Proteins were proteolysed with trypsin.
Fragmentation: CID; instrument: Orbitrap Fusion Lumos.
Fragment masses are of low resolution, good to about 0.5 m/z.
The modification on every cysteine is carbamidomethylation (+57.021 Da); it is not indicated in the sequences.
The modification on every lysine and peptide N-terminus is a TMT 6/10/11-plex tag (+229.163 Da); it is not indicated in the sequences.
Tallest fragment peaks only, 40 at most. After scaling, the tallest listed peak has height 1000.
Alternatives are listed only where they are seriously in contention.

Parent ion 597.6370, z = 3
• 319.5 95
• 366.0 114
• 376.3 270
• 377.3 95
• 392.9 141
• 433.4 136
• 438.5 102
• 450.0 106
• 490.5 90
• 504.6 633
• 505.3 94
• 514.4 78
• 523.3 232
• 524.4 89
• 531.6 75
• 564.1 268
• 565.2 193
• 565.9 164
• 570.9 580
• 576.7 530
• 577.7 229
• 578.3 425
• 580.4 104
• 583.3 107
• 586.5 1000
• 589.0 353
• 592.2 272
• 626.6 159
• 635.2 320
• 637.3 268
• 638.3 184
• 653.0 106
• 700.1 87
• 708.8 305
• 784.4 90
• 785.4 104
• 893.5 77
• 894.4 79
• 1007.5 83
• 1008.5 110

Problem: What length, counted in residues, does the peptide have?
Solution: Number of residues: 10.

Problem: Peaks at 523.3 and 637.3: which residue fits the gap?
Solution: The gap amounts to 114.0; the matching residue is asparagine (N) at residue mass 114.0.

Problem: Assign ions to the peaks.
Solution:
ion	m/z
y1 +K	376.3
y2 +M[Oxidation]	523.3
y3 +N	637.3
y4 +F	784.4
y4++	392.9
y5++ +N	450.0
y6++ +Y	531.6
b2 +FH	514.4
b4++ +ES	366.0
b5 +Y	893.5
b6 +N	1007.5
b6++	504.6
b8++ +FN	635.2
b5-H2O++	438.5
y2 iso1	524.4

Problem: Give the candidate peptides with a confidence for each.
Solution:
#1 FHESYNFNM[Oxidation]K (0.99)

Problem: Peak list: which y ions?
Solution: y1, y2, y3, y4, y5 and y6.

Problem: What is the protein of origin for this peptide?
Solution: Histone acetyltransferase KAT7 (KAT7, O95251), residues 175 to 184.

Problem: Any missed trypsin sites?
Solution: It has none.